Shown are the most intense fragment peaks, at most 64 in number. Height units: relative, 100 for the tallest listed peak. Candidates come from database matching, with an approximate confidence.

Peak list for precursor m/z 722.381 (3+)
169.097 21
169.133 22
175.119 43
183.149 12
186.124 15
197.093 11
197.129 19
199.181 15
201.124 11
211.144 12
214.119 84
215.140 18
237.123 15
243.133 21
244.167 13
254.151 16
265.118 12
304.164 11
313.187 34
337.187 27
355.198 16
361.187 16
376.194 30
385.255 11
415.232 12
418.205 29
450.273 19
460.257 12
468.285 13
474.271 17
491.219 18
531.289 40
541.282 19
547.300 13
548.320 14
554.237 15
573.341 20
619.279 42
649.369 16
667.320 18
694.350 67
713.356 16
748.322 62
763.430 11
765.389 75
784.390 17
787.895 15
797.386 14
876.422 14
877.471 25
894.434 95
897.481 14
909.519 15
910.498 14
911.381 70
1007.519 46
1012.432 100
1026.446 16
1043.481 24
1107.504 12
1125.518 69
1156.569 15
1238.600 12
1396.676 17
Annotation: {"175.119": "y1", "376.194": "y3", "491.219": "y4", "619.279": "y5", "748.322": "y6", "911.381": "y7", "1012.432": "y8", "1125.518": "y9", "1238.600": "y10", "1396.676": "y12", "214.119": "b2", "313.187": "b3", "460.257": "b4", "573.341": "b5", "1107.504": "y9-H2O", "787.895": "y14-H2O²⁺", "197.093": "b2-NH3", "909.519": "b9-H2O", "910.498": "b9-NH3", "186.124": "a2", "169.133": "internal PV-CO", "183.149": "internal LP-CO", "197.129": "internal PV", "211.144": "internal LP", "215.140": "internal TI", "237.123": "internal TY-CO", "254.151": "internal PVG", "265.118": "internal TY", "355.198": "internal PVGT", "361.187": "internal NVF", "468.285": "internal PVGTI", "474.271": "internal NVFL"}
Proposed peptide: VNVFLPVGTILTYEQDNSR
Estimated confidence: firm, 99%
Could also be: none in contention
Modifications: none; Elemental formula: C97H153N25O31; Monoisotopic mass: 2164.1164 Da; Matched intensity: 53%; Bond coverage: 14 of 18; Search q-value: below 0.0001
Another precursor seems to contribute: AGMPAITASGDALLEAYINER, 3+, precursor 721.70. Ions: y2 304.164, y3 418.205, y4 531.289, b6 541.282, y5 694.350, y6 765.389, y7 894.434, y8 1007.519, b12 1043.481, b13 1156.569

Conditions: Organism(s): Maribacter sp. MAR_2009_72. Sample conditions: strain: MAR_2009_72 (DSM 29384); material: cells; medium: HaHa_100V with 0.3 g/L casamino acids; treatment: galactose; dose: 2 g/L; time: harvest at OD600 0.25. Digestion protease: trypsin. Spectra from Q Exactive HF, fragmentation method HCD.